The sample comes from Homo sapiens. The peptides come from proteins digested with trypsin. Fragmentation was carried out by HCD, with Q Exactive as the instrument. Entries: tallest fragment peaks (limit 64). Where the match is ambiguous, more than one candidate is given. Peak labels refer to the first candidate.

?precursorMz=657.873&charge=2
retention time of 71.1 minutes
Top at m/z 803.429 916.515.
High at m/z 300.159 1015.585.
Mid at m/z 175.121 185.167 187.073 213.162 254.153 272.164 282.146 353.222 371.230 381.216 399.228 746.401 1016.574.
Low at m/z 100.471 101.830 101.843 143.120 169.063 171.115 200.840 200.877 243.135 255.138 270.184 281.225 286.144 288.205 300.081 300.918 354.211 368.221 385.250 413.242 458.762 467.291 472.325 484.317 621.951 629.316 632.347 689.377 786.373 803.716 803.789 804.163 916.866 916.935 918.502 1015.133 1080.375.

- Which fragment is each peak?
  y1 = 175.121, y2 = 288.205, y4 = 472.325, y6 = 689.377, y7 = 746.401, y8 = 803.429, y9 = 916.515, y9++ = 458.762, y10 = 1015.585, b2 = 187.073, b3 = 300.159, b4 = 399.228, b2-H2O = 169.063, b3-H2O = 282.146, b4-H2O = 381.216, a3 = 272.164, a4 = 371.230, internal GI-CO = 143.120, internal GI = 171.115, internal IV-CO = 185.167, internal IV = 213.162, internal GIV = 270.184

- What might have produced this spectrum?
  EGIVLGGGC(cam)ALLR
How sure: firm, 99%
Could also be: -

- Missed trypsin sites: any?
  No missed sites.

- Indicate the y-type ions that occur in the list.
  y1, y2, y4, y6, y7, y8, y9 and y10.